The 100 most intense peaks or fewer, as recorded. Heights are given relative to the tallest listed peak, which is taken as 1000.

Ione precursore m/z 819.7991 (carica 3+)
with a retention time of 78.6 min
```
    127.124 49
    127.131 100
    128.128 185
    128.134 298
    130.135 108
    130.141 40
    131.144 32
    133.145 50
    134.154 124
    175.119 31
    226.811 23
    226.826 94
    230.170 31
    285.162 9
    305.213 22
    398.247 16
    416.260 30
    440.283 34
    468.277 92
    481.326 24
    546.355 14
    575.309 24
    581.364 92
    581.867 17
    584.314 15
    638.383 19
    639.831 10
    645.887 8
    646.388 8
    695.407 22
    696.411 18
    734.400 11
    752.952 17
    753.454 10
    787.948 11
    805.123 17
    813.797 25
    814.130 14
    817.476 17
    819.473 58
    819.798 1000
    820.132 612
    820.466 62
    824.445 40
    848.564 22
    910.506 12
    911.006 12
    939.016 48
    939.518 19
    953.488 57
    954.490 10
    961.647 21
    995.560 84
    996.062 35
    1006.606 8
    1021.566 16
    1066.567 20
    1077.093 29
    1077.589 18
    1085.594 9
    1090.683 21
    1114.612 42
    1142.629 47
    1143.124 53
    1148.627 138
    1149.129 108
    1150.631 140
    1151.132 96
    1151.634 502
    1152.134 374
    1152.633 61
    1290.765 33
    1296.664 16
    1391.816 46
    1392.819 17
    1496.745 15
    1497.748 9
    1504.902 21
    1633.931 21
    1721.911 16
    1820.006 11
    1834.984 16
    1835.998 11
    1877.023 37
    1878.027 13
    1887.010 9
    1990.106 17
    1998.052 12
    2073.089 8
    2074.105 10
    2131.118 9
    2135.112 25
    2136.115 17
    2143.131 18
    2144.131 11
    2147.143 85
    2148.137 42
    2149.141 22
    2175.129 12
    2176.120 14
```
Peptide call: (tmtpro)-YLGGEELTEAEIK(tmtpro)GALR (very strong)
Calculated mass: 2456.3772 Da | Matched intensity: 63% | Observed mass: 2456.375 Da | Order not fixed by the main ion series: G14-A15
Assignments:
reporter: 127.12
reporter: 127.13
reporter: 128.13
reporter: 128.13
reporter: 130.14
reporter: 130.14
reporter: 131.14
reporter: 133.15
reporter: 134.15
y1: 175.12
whole tag: 305.21
y4: 416.26
a1: 440.28
b1: 468.28
y6²⁺: 481.33
b2: 581.36
b3: 638.38
y9²⁺: 645.89
y9²⁺ M+1: 646.39
b4: 695.41
b4 M+1: 696.41
y11²⁺: 752.95
y11²⁺ M+1: 753.45
precursor-H2O³⁺: 813.80
precursor-H2O³⁺ M+1: 814.13
y12²⁺: 817.48
precursor³⁺: 819.80
precursor³⁺ M+1: 820.13
precursor³⁺ M+2: 820.47
b5: 824.45
y5: 848.56
y14²⁺: 910.51
y14²⁺ M+1: 911.01
y15²⁺: 939.02
y15²⁺ M+1: 939.52
b6: 953.49
b6 M+1: 954.49
y6: 961.65
y16²⁺: 995.56
y16²⁺ M+1: 996.06
b13²⁺: 1021.57
b7: 1066.57
b15-NH3²⁺: 1077.09
b15-NH3²⁺ M+1: 1077.59
b15²⁺: 1085.59
y7: 1090.68
y9: 1290.77
b9: 1296.66
y10: 1391.82
y10 M+1: 1392.82
b11: 1496.75
b11 M+1: 1497.75
y11: 1504.90
y12: 1633.93
y14: 1820.01
y15: 1877.02
y15 M+1: 1878.03
y16: 1990.11

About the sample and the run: Proteolysis: trypsin. Source instrument: Orbitrap Fusion Lumos.